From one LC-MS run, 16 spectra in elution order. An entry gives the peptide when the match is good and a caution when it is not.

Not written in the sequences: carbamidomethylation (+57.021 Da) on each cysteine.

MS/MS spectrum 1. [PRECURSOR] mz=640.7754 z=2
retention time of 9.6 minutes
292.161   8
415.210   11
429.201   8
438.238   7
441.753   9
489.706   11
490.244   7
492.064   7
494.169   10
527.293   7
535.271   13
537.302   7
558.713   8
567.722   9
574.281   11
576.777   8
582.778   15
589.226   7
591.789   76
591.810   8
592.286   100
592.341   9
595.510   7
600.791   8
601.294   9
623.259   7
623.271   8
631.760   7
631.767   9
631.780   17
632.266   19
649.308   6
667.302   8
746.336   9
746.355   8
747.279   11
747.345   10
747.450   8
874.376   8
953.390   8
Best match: RNPS[Phospho]PDHSYK
Est. probability: 0.90
Not ruled out: none
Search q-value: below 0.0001
From protein: U2 small nuclear ribonucleoprotein auxiliary factor 35 kDa subunit-related protein 2 (ZRSR2, Q15696)
Residues whose order the peaks leave open: R1-S4, H7-Y9
Ion assignments: {"558.71": "b9-H2O^2", "567.72": "b9^2", "591.79": "p-H3PO4^2", "592.29": "p-H3PO4^2 13C", "631.77": "p-H2O^2", "632.27": "b5", "649.31": "b6-H3PO4", "746.36": "y6", "747.28": "b6"}

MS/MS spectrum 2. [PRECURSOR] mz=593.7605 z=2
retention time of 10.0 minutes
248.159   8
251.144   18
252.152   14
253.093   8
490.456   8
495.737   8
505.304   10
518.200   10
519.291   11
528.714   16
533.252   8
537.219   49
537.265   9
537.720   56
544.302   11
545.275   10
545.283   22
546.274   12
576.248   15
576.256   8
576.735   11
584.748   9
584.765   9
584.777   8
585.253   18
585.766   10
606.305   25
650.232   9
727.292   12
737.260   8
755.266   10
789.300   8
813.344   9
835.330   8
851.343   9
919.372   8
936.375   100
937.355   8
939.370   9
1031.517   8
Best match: LHSY[Phospho]SSPSTK
Est. probability: 0.98
Not ruled out: none
From protein: RNA-binding protein 15 (RBM15, Q96T37)
Residues whose order the peaks leave open: S3-Y4, P7-S8, T9-K10
Ion assignments: {"248.16": "y2", "528.71": "y9-NH3^2", "537.22": "y9^2", "537.72": "y9^2 13C", "584.75": "p-H2O^2", "585.25": "p-NH3^2", "606.31": "y6", "650.23": "b5-H2O", "737.26": "b6-H2O", "755.27": "b6", "936.38": "y8", "939.37": "b8"}

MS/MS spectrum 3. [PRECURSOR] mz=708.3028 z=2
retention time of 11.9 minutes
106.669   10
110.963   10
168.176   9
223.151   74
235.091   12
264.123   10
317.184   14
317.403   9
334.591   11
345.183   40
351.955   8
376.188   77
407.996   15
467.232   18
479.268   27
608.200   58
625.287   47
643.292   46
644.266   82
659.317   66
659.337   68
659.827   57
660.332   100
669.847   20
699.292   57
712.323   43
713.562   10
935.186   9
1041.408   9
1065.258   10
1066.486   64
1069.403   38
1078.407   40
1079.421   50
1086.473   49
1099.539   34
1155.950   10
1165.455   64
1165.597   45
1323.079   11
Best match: HLSEGTNSY[Phospho]ATR
Est. probability: 0.90
Not ruled out: none
From protein: MORC family CW-type zinc finger protein 3 (MORC3, Q14149)
Residues whose order the peaks leave open: H1-L2, G5-T6, N7-Y9, A10-R12
Ion assignments: {"223.15": "a2", "467.23": "b4", "625.29": "b6", "659.32": "p-H3PO4^2", "699.29": "p-H2O^2", "1041.41": "a9", "1069.40": "b9", "1078.41": "y9", "1165.46": "y10"}

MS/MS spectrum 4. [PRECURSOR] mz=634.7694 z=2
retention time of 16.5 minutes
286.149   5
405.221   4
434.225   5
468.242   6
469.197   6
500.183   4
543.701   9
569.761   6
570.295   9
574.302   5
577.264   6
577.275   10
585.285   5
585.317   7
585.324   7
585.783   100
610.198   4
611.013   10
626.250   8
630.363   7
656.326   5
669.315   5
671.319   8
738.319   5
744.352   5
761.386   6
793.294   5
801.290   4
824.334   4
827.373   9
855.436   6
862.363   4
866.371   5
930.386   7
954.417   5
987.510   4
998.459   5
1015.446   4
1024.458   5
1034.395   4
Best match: REFS[Phospho]GGSYSAK
Est. probability: 0.55
Not ruled out: REFSGGS[Phospho]YSAK 0.40
From protein: Serine/threonine-protein kinase MRCK alpha (CDC42BPA, Q5VT25)
Ion assignments for the first candidate: {"286.15": "b2", "405.22": "a3", "468.24": "y4", "585.78": "p-H3PO4^2", "626.25": "p-NH3^2", "669.32": "y7", "801.29": "b7", "866.37": "b8-H3PO4", "1024.46": "b10-H3PO4"}

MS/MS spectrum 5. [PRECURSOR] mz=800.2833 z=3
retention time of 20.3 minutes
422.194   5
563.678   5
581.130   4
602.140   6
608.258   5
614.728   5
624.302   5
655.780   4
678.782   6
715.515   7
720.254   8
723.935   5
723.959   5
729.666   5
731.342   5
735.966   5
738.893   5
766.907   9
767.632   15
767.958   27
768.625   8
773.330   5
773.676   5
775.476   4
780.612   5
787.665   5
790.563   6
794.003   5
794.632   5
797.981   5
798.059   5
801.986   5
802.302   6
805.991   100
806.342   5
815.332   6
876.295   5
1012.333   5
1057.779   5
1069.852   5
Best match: DDS[Phospho]NEEENKDS[Phospho]LVDDEEEK
Est. probability: 0.60
Not ruled out: none
Ion assignments: {"767.63": "p-H3PO4^3", "815.33": "y13^2"}

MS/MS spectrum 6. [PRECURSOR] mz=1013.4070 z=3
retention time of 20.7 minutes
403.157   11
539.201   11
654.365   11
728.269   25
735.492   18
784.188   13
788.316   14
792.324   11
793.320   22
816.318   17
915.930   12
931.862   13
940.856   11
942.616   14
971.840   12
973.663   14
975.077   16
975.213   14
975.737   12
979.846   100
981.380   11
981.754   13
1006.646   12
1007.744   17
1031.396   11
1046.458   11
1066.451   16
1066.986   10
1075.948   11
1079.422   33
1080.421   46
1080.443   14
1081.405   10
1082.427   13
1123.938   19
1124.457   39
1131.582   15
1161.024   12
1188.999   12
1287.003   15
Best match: [Gln->pyro-Glu]-QSSYSQQPYNNQGQQQNMESSGS[Phospho]QGGR
Est. probability: 0.30
Not ruled out: [Gln->pyro-Glu]-QSSYSQQPYNNQGQQQNMESS[Phospho]GSQGGR 0.25
Ion assignments for the first candidate: {"728.27": "y7", "792.32": "b7", "1007.74": "p-NH3^3", "1123.94": "y20^2", "1287.00": "y23-NH3^2"}

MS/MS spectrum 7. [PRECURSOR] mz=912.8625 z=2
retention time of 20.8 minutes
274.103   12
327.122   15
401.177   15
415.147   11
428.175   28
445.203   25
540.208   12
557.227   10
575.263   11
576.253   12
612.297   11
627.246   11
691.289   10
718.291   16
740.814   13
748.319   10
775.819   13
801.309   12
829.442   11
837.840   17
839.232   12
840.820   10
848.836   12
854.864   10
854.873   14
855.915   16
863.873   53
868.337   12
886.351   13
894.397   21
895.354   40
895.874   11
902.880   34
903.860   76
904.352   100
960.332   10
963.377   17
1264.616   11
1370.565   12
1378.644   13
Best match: QTQSESSNYDS[Phospho]ELEK
Est. probability: 0.50
Not ruled out: QTQSESSNY[Phospho]DSELEK 0.35
From protein: Transcriptional regulator ATRX (ATRX, P46100)
Ion assignments for the first candidate: {"428.18": "b4-NH3", "445.20": "b4", "557.23": "b5-NH3", "748.32": "b7", "848.84": "y14^2", "863.87": "p-H3PO4^2", "903.86": "p-H2O^2", "904.35": "p-NH3^2", "963.38": "y7"}

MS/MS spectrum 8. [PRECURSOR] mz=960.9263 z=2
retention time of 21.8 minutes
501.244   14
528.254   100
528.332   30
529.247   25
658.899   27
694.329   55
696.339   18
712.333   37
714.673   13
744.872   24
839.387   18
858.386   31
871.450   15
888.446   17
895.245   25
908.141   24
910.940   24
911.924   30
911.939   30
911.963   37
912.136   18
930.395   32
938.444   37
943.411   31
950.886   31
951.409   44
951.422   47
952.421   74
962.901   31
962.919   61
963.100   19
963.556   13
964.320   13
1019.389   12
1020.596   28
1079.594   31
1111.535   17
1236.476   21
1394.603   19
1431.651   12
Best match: RQQDPSPGS[Phospho]NLGGGDDLK
Est. probability: 0.55
Not ruled out: none
Ion assignments: {"528.25": "b4", "694.33": "b6-H2O", "712.33": "b6", "888.45": "y9", "911.94": "p-H3PO4^2", "952.42": "p-NH3^2", "1111.54": "y12-H3PO4"}

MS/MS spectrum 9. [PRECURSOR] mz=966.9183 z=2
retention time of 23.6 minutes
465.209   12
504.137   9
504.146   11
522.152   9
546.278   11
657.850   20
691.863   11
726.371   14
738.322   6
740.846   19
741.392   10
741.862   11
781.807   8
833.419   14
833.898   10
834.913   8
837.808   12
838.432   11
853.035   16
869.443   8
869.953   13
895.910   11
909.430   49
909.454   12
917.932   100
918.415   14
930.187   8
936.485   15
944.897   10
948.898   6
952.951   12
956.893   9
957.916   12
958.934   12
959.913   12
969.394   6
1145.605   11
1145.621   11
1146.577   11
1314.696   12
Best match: TSPS[Phospho]S[Phospho]PAPLPHQEATPR
Est. probability: 0.45
Not ruled out: TS[Phospho]PSS[Phospho]PAPLPHQEATPR 0.35; T[Phospho]SPSS[Phospho]PAPLPHQEATPR 0.10
From protein: Anion exchange protein 2 (SLC4A2, P04920)
Ion assignments for the first candidate: {"522.15": "b5-H3PO4", "691.86": "y13-H3PO4^2", "740.85": "y13^2", "838.43": "y7", "917.93": "p-H3PO4^2", "957.92": "p-H2O^2", "1145.61": "y10"}

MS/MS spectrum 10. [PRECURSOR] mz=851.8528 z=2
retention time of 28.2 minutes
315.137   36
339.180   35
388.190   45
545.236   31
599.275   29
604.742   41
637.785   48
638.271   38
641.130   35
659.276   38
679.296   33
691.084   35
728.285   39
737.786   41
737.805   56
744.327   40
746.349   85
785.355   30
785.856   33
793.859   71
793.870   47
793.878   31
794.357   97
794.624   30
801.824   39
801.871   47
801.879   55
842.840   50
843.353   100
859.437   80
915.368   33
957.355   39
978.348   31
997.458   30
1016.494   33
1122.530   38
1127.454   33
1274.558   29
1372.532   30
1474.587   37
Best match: TQTGDS[Phospho]SSISSFSYR
Est. probability: 0.70
Not ruled out: TQTGDSS[Phospho]SISSFSYR 0.15; TQTGDSSS[Phospho]ISSFSYR 0.05
From protein: GRIP1-associated protein 1 (GRIPAP1, Q4V328)
Ion assignments for the first candidate: {"388.19": "b4", "637.79": "y12-H3PO4^2", "728.29": "y13-H2O^2", "746.35": "y6", "842.84": "p-H2O^2", "843.35": "p-NH3^2", "859.44": "y7", "957.36": "b9", "1274.56": "y12-H3PO4", "1372.53": "y12"}

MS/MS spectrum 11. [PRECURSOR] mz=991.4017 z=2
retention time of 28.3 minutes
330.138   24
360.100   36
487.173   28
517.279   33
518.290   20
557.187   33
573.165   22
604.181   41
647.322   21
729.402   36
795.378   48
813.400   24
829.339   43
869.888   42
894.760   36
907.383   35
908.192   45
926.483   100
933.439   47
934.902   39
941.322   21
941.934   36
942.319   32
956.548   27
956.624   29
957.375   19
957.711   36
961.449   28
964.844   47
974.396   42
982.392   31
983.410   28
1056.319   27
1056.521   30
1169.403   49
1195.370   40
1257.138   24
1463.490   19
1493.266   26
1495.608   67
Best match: DNQESS[Phospho]DAELSSSEYIK
Est. probability: 0.40
Not ruled out: DNQES[Phospho]SDAELSSSEYIK 0.20
Ion assignments for the first candidate: {"330.14": "a3", "487.17": "b4", "557.19": "b5-NH3", "813.40": "y7", "926.48": "y8", "982.39": "p-H2O^2", "1056.32": "b9", "1169.40": "b10", "1495.61": "y13"}

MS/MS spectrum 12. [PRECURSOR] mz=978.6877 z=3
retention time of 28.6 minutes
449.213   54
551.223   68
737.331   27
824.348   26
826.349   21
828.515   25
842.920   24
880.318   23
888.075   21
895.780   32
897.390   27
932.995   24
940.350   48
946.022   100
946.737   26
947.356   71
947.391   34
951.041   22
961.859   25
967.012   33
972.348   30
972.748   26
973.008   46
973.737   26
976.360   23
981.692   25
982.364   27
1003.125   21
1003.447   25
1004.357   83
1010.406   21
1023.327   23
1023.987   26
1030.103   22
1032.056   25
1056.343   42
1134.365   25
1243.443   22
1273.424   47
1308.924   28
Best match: RYEPYGMY[Phospho]SDDDANS[Phospho]DASSVCSER
Est. probability: 0.35
Not ruled out: RYEPYGMYS[Phospho]DDDANS[Phospho]DASSVCSER 0.30; RYEPYGMY[Phospho]S[Phospho]DDDANSDASSVCSER 0.15
Ion assignments for the first candidate: {"449.21": "b3", "551.22": "y4", "737.33": "y6", "824.35": "y7", "897.39": "b7", "946.02": "p-H3PO4^3", "973.01": "p-NH3^3", "1010.41": "y9", "1134.37": "b19-NH3^2"}

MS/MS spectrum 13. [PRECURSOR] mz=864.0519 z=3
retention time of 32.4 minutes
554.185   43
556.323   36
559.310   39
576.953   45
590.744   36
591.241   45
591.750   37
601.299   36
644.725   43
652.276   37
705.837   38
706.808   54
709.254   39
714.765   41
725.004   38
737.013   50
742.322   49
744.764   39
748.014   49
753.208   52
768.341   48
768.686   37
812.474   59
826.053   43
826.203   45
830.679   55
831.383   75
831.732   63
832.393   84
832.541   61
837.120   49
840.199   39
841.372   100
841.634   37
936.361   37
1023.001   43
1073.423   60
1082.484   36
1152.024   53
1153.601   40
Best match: TGEPSPPHDILHEPPDVVS[Phospho]DDEK
Est. probability: 0.60
Not ruled out: none
Ion assignments: {"590.74": "y10^2", "591.24": "y10^2 13C", "705.84": "b13^2", "768.34": "y20^3", "831.38": "p-H3PO4^3", "1082.48": "y10-H3PO4", "1152.02": "y20^2"}

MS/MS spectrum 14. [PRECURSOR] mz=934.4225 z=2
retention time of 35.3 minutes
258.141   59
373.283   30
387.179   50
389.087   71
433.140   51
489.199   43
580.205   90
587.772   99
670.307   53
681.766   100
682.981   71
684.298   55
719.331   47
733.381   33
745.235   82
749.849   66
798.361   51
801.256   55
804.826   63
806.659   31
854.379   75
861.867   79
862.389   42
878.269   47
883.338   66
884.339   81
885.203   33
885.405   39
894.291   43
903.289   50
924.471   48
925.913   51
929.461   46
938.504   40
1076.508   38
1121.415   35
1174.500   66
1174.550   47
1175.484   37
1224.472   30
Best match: KEEADYS[Phospho]AFGTDTLIK
Est. probability: 0.55
Not ruled out: KEEADY[Phospho]SAFGTDTLIK 0.30
From protein: Partitioning defective 6 homolog beta (PARD6B, Q9BYG5)
Ion assignments for the first candidate: {"258.14": "b2", "373.28": "y3", "804.83": "b14^2", "861.87": "y15-NH3^2", "925.91": "p-NH3^2", "1121.42": "b9"}

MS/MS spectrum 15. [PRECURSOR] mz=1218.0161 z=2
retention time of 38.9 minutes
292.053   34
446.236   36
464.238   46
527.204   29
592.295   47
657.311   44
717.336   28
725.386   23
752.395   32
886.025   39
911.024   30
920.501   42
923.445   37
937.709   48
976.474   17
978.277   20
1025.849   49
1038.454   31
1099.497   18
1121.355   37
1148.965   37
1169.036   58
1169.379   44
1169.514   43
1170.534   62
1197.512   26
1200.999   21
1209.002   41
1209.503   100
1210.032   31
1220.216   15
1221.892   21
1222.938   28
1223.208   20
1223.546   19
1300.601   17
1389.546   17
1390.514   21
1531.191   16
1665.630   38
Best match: LSLNNDIFEANSDS[Phospho]DQQSETK
Est. probability: 0.45
Not ruled out: LSLNNDIFEANS[Phospho]DSDQQSETK 0.15
Ion assignments for the first candidate: {"464.24": "y4", "592.30": "y5", "657.31": "b6", "752.40": "b7-H2O", "1169.04": "p-H3PO4^2", "1209.00": "p-H2O^2", "1209.50": "p-NH3^2", "1300.60": "b12-H2O", "1665.63": "y14"}

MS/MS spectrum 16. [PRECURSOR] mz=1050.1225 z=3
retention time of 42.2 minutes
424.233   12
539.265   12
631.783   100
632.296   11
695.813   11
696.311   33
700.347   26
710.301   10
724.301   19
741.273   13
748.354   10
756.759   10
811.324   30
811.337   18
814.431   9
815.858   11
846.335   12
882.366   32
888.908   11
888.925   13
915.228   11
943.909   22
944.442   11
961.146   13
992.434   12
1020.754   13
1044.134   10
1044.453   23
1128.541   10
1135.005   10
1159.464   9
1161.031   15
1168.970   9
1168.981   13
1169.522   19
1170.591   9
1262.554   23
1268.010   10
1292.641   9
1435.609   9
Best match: LALDGETLGEEEQEDEQPPWASPS[Phospho]PTSR
Est. probability: 0.65
Not ruled out: LALDGETLGEEEQEDEQPPWASPSPTS[Phospho]R 0.15; LALDGETLGEEEQEDEQPPWASPSPT[Phospho]SR 0.05
From protein: Protein scribble homolog (SCRIB, Q14160)
Ion assignments for the first candidate: {"539.27": "int PPWAS", "631.78": "y11^2", "695.81": "y12^2", "700.35": "b7", "724.30": "y6", "811.34": "y7", "882.37": "y8", "1044.13": "p-H2O^3", "1044.45": "p-NH3^3", "1128.54": "b11", "1159.46": "y20-H2O^2", "1262.55": "y11", "1292.64": "y12-H3PO4"}

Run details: The origin of the sample is Homo sapiens. Experimental condition: strain: HEK293T; material: cell lysate; extract: TiO2 phosphopeptide enrichment. The proteins were cleaved with trypsin.